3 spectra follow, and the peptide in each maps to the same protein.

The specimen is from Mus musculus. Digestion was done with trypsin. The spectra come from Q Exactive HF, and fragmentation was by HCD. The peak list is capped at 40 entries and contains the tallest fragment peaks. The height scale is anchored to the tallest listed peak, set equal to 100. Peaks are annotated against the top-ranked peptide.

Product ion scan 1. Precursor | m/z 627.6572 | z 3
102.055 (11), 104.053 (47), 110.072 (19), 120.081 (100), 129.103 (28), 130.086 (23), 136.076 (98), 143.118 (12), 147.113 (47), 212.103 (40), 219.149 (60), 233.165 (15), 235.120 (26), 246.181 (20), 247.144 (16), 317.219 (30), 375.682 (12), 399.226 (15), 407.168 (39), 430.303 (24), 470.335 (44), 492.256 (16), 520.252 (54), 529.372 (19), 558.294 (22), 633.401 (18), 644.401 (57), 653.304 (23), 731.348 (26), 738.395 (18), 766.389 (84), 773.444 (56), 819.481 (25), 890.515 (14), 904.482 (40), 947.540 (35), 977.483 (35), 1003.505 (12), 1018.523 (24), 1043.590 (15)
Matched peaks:
147.113  y1+ +K
246.181  y2+ +V
317.219  y3+ +A
430.303  y4+ +L
529.372  y5+ +V
644.401  y6+ +D
773.444  y7+ +E
904.482  y8+ +M
1018.523  y9+ +N
558.294  y10++ +P
247.144  b2+ +FV
653.304  b6+
766.389  b7+ +I
977.483  b9+ +PN
129.103  y1-H2O+
130.086  y1-NH3+
219.149  a2+
738.395  a7+
212.103  int PN
235.120  int PH
399.226  int DVLA
407.168  int PHGD
520.252  int PHGDI
102.055  Imm-E
104.053  Imm-M
110.072  Imm-H
120.081  Imm-F
Suggested sequence: FVPHGDIPNMEDVLAVK
Reliability: high, 99%
Probable co-eluting peptide: GSYGAWYPLLK [z=2] - y4+ 470.335, y5+ 633.401, y6+ 819.481, y7+ 890.515, y8+ 947.540

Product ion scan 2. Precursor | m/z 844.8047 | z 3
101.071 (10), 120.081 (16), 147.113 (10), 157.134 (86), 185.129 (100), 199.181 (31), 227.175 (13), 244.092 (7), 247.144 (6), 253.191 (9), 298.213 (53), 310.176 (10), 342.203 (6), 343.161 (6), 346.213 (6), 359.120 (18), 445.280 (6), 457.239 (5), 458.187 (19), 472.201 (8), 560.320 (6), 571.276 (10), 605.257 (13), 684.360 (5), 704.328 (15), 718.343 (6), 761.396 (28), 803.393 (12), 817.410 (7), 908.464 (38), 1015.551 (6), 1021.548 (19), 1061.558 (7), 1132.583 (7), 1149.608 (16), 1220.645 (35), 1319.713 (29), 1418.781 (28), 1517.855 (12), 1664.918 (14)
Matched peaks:
147.113  y1+ +K
310.176  y2+ +Y
560.320  y4+ +HI
761.396  y7+ +GGS
908.464  y8+ +F
1021.548  y9+ +L
1149.608  y10+ +Q
1220.645  y11+ +A
1319.713  y12+ +V
1418.781  y13+ +V
1517.855  y14+ +V
1664.918  y15+ +F
1061.558  y19++
185.129  b2+ +AI
298.213  b3+ +L
1015.551  b9+
1132.583  y10-NH3+
157.134  a2+
199.181  int IL-CO
227.175  int IL
244.092  int DQ
247.144  int VF
342.203  int LID
343.161  int DQV
346.213  int VFV
359.120  int DDQ
445.280  int VFVV
458.187  int DDQV
472.201  int IDDQ
101.071  Imm-Q
120.081  Imm-F
Suggested sequence: AILIDDQVFVVVAQLFGGSHIYK
Reliability: high, 99%

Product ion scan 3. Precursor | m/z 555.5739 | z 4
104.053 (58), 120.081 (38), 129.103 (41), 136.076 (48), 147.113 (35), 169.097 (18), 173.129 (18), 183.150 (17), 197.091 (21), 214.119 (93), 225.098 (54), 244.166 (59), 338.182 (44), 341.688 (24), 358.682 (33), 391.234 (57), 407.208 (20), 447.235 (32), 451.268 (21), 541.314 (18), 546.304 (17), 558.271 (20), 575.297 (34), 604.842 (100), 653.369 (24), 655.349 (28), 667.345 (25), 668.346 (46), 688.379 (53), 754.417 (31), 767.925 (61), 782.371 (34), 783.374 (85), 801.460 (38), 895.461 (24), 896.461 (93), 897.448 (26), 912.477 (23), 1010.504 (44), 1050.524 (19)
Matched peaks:
147.113  y1+ +K
447.235  y3+ +WN
575.297  y4+ +Q
688.379  y5+ +L
801.460  y6+ +I
225.098  b2+ +SH
338.182  b3+ +L
451.268  b4+ +I
604.842  b11++
653.369  b12++ +P
129.103  y1-H2O+
558.271  y4-NH3+
546.304  b10-H2O++
541.314  int ILQW
Suggested sequence: SHLILSSRSQVPIILQWNK
Reliability: high, 99%

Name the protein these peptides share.
Leucine-rich repeat LGI family member 2 (Lgi2, Q8K4Z0).

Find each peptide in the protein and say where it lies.
AILIDDQVFVVVAQLFGGSHIYK (287-309), SHLILSSRSQVPIILQWNK (390-408), FVPHGDIPNMEDVLAVK (413-429).

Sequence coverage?
11% of the sequence (59 out of 550 residues).